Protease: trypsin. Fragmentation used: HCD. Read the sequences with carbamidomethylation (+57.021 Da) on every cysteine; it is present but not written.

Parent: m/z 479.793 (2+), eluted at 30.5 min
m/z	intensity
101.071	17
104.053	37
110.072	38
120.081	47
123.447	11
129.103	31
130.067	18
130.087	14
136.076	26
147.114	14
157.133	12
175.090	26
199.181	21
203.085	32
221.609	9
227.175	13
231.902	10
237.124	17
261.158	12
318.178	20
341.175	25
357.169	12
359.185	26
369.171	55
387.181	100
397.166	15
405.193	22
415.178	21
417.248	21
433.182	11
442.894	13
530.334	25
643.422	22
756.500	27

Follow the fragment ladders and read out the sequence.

Taking the precursor at m/z 479.793 with its charge of 2+, we get a neutral mass of 957.571 Da.

y ions read from the C-terminal end; the starting point is water plus a proton (19.018):
y1 147.114: +128.096 = K
y2 261.158: +114.044 = N
y3 318.178: +57.020 = G
y4 417.248: +99.070 = V
y5 530.334: +113.086 = L/I
y6 643.422: +113.088 = L/I
y7 756.500: +113.078 = L/I
Step from the last y ion to MH+: 202.08 = maybe A + M, or D + S, or T + T; order not shown

These steps get as far as {202.08}LLLVGNK, leaving the gaps open. L stands for leucine or isoleucine, which have the same mass.

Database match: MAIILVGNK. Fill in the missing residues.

Gap 202.08 -> MA (202.078)
Peptide mass: 957.568 Da (calculated).

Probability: 0.99
Peak identities: 147.114: y1 | 261.158: y2 | 318.178: y3 | 417.248: y4 | 530.334: y5 | 643.422: y6 | 756.500: y7 | 203.085: b2 | 129.103: y1-H2O | 130.087: y1-NH3 | 175.090: a2 | 104.053: immonium M